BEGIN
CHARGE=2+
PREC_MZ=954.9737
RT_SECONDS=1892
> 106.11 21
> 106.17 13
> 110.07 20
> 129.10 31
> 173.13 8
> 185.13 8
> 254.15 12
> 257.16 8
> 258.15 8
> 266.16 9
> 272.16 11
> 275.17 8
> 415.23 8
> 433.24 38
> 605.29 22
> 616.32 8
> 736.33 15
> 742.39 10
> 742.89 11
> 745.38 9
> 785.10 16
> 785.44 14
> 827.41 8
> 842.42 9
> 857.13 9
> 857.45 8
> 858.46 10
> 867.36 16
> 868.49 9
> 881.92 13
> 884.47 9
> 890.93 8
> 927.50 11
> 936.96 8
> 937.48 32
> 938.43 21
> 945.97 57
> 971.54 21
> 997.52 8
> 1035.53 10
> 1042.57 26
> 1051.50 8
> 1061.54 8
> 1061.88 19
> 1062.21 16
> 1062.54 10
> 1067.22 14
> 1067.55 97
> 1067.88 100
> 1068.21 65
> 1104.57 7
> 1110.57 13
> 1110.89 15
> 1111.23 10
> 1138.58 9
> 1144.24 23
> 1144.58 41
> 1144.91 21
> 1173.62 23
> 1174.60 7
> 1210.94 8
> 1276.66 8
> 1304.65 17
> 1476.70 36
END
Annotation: 275.17: y(2) +QK | 433.24: y(4) +GT | 605.29: y(6) +GD | 736.33: y(7) +M | 867.36: y(8) +M | 1051.50: y(10) +LA | 890.93: y(16)++ | 616.32: b(5) | 745.38: b(6) +E | 858.46: b(7) +L | 971.54: b(8) +L | 1042.57: b(9) +A | 1173.62: b(10) +M | 1304.65: b(11) +M | 1476.70: b(13) +GD | 881.92: b(16)++ +GTQ | 129.10: y(1)-H2O | 257.16: y(2)-H2O | 258.15: y(2)-NH3 | 415.23: y(4)-H2O | 1276.66: a(11) | 945.97: precursor-H2O++
Sequences that fit:
- KARMEELLAMMGDGTQK - secure, 99%
Monoisotopic mass: 1907.9267 Da; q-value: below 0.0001; Organism: Akkermansia muciniphila; Stretches of unproven order: A2-E5, G12-D13, G14-T15

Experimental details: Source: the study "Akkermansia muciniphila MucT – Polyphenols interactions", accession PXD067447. Sample from Akkermansia muciniphila ATCC BAA-835. Digestion: trypsin. Instrument: Orbitrap Exploris 480 (fragmentation by HCD).